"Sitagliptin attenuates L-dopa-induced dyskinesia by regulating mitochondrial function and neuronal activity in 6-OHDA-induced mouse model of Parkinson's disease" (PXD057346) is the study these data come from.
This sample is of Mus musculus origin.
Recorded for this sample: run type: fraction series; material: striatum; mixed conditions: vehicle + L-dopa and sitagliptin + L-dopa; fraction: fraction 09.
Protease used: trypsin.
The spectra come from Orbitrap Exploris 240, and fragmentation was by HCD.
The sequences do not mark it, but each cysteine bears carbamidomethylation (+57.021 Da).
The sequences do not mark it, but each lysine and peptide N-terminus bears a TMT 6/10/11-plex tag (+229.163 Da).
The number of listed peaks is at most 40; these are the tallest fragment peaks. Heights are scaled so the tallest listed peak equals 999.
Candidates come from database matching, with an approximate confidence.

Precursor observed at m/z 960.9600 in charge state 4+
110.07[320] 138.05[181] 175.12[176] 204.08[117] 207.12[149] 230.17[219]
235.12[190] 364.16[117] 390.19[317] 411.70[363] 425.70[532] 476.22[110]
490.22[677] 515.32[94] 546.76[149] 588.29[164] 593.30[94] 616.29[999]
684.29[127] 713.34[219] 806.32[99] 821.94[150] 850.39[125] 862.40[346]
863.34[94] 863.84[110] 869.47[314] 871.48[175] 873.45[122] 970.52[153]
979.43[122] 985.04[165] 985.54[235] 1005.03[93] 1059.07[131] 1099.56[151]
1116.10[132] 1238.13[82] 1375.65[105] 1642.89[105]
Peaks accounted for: 175.12: y_1 +R, 515.32: y_5, 869.47: y_9, 970.52: y_10 +T, 1099.56: y_11 +E, 1642.89: y_13 +WK, 821.94: y_13++, 871.48: y_14++ +V, 985.04: y_17++ +GAV, 390.19: b_1 +C, 616.29: b_3 +PE, 713.34: b_4 +P, 850.39: b_5 +H, 425.70: b_5++, 979.43: b_6 +E, 490.22: b_6++, 546.76: b_7++ +I, 684.29: b_9++ +CD, 806.32: b_11++ +ED, 863.34: b_12++ +N, 588.29: a_3, 207.12: internal PH-CO, 235.12: internal PH, 364.16: internal EPH, 110.07: imm H, 230.17: cleaved tag, 863.84: b_12++ isotope, 985.54: y_17++ isotope
Peptide: CPEPHEICDEDNFGAVVWKETPAGEVAAVR (confidence 99%)
Modified residues: only the fixed ones | Molecular formula: C162[13C]8H260N42[15N]2O53S2 | Error: -14.2 ppm | Cleavages seen: 17 of 29 | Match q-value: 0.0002 | Source protein: Adhesion G protein-coupled receptor B1 (Adgrb1, Q3UHD1) | Position in protein: 574-603 | Organism: Mus musculus